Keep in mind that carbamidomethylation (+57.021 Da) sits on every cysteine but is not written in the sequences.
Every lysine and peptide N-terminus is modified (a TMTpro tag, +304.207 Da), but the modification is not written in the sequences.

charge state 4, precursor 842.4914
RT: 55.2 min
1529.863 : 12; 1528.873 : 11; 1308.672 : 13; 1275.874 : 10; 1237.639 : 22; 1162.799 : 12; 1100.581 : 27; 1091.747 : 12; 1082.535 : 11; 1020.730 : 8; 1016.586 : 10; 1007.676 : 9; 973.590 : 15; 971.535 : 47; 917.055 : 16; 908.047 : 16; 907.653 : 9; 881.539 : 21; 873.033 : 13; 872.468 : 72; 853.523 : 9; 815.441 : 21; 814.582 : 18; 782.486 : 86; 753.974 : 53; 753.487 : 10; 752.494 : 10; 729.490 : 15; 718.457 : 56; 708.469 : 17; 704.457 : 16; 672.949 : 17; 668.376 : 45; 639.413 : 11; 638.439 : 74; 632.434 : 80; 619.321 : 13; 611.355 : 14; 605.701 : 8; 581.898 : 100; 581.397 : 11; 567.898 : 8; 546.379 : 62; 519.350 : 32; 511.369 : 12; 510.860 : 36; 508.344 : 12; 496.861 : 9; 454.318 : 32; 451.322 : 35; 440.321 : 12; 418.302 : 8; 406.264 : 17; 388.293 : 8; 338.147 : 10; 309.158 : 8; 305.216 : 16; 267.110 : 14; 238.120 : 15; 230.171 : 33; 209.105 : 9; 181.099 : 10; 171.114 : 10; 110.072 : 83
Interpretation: KGLIAAICAGPTALLAHEVGFGCK
Conf.: 0.99
Elemental formula: C133[13C]21H255N33[15N]6O39S2; Calculated mass: 3365.9137 Da; Mass error: +6.8 ppm; Matched intensity: 67%; Cleavages seen: 20 of 23; Species: Mus musculus; Precursor neutral mass: 3365.936 Da
Labelled peaks: [(110.072, "immonium H"), (171.114, "int GL"), (209.105, "int AH"), (267.110, "int HE"), (305.216, "whole tag"), (338.147, "int AHE"), (451.322, "y1"), (454.318, "b3(2+)"), (510.860, "b4(2+)"), (546.379, "b5(2+)"), (581.898, "b6(2+)"), (611.355, "y2"), (619.321, "y8(2+)"), (638.439, "b7(2+)"), (668.376, "y3"), (718.457, "b8(2+)"), (753.974, "b9(2+)"), (782.486, "b10(2+)"), (815.441, "y4"), (872.468, "y5"), (881.539, "b12(2+)"), (908.047, "b13-H2O(2+)"), (917.055, "b13(2+)"), (971.535, "y6"), (973.590, "b14(2+)"), (1091.747, "b5"), (1100.581, "y7"), (1237.639, "y8"), (1275.874, "b7"), (1308.672, "y9")]

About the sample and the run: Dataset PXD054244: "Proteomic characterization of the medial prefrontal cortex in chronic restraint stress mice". The sample comes from Mus musculus. Experimental condition: material: medial prefrontal cortex. Protease used: trypsin. Measurements were performed with Orbitrap Fusion Lumos as the instrument.